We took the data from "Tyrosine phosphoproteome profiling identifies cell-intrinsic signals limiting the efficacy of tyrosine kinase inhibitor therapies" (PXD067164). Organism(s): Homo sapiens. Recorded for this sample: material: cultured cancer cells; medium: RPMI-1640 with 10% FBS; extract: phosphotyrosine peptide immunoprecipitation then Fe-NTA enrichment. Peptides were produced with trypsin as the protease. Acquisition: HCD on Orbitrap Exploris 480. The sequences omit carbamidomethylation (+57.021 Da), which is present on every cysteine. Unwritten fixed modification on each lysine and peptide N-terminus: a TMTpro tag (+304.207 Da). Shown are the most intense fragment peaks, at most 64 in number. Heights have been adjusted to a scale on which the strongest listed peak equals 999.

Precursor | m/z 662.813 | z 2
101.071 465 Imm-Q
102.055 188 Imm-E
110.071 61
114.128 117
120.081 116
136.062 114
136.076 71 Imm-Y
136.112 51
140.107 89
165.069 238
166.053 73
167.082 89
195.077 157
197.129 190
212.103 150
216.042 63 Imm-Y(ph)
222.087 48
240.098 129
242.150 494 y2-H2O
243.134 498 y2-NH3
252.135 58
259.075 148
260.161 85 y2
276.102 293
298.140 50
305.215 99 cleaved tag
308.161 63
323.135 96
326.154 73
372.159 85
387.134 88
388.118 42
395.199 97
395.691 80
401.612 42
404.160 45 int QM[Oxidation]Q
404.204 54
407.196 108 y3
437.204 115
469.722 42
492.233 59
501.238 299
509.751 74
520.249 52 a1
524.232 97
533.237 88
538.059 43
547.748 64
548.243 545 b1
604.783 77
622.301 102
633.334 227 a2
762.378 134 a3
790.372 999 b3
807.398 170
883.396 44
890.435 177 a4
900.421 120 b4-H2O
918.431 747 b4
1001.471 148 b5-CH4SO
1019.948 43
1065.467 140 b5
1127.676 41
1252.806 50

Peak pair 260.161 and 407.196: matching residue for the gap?
Observed 147.035, residue mass 147.035, matched to methionine (M) with oxidation.

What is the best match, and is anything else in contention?
Y[Phospho]LEQM[Oxidation]QI
Assignment confidence: 99%
Other candidates: none

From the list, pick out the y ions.
y2 and y3.

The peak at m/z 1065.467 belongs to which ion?
The peak at m/z 1065.467 belongs to b5, i.e. the first 5 residues (YLEQM), charge 1+.

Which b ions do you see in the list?
b1, b3, b4 and b5.

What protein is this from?
Amyloid beta precursor like protein 2 (APLP2, Q06481), residues 757 to 763.